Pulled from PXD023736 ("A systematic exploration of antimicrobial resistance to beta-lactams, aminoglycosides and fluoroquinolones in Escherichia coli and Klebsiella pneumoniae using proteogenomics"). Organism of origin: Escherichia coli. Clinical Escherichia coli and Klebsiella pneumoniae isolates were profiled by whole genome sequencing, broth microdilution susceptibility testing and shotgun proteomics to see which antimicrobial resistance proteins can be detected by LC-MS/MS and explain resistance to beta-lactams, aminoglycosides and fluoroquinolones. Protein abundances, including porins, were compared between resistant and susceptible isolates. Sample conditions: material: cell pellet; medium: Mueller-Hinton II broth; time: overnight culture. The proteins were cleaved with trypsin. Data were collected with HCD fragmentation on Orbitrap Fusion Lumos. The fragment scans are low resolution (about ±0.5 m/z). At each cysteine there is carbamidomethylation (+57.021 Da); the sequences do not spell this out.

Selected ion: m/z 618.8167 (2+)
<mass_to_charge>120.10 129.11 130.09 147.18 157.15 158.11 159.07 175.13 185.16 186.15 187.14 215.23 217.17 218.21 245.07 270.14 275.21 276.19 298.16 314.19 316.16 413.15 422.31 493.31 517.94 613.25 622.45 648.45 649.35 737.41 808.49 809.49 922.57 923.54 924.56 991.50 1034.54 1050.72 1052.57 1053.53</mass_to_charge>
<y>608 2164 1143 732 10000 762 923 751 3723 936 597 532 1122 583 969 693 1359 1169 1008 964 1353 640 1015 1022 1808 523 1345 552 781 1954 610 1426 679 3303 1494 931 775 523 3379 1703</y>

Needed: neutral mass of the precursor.
Mass (neutral) 1235.619 Da, computed as (m/z − 1.00728) × 2.

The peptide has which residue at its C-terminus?
K, that is, lysine.

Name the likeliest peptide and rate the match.
AIEWDEAFKK (99%)

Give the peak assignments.
- 147.18: y1
- 275.21: y2
- 422.31: y3
- 493.31: y4
- 622.45: y5
- 737.41: y6
- 923.54: y7
- 1052.57: y8
- 185.16: b2
- 314.19: b3
- 129.11: y1-H2O
- 1034.54: y8-H2O
- 517.94: y8-H2O++
- 157.15: a2
- 120.10: F immonium
- 159.07: W immonium
- 924.56: y7 isotope
- 1053.53: y8 isotope

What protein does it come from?
Asparagine synthetase B [glutamine-hydrolyzing] (asnB, P22106), residues 528 to 537.

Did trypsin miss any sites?
Total missed: 1 (after K9).

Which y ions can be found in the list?
y1, y2, y3, y4, y5, y6, y7 and y8.